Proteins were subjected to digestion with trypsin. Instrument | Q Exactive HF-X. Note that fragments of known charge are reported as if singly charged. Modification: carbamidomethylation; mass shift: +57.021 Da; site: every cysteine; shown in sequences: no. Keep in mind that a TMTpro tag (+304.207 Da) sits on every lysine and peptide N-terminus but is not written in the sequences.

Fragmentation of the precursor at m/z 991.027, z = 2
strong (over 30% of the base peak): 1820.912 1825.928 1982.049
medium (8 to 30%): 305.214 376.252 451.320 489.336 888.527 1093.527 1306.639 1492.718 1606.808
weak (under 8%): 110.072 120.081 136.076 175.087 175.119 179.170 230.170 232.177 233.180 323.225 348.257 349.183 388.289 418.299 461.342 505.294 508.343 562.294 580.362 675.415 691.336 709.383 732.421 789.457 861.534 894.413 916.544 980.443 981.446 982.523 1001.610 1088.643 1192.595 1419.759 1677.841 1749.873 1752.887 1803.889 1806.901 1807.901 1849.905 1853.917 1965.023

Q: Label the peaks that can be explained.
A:
175.119: y_1 +R
349.183: y_3 +SS
562.294: y_5 +NV
691.336: y_6 +E
980.443: y_8 +SW[+15.9949]
1093.527: y_9 +I
1192.595: y_10 +V
1306.639: y_11 +N
1492.718: y_12 +W
376.252: b_1 +A
489.336: b_2 +I
675.415: b_3 +W
789.457: b_4 +N
888.527: b_5 +V
1001.610: b_6 +I
1088.643: b_7 +S
1419.759: b_9 +W[+15.9949]E
348.257: a_1
461.342: a_2
982.523: prec-NH3(2+)
305.214: cleaved tag

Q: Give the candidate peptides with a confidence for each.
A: AIWNVISW[+15.9949]ENVSSR - 0.90

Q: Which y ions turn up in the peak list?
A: y1, y3, y5, y6, y8, y9, y10, y11 and y12.

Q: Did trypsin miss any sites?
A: Missed sites: 0.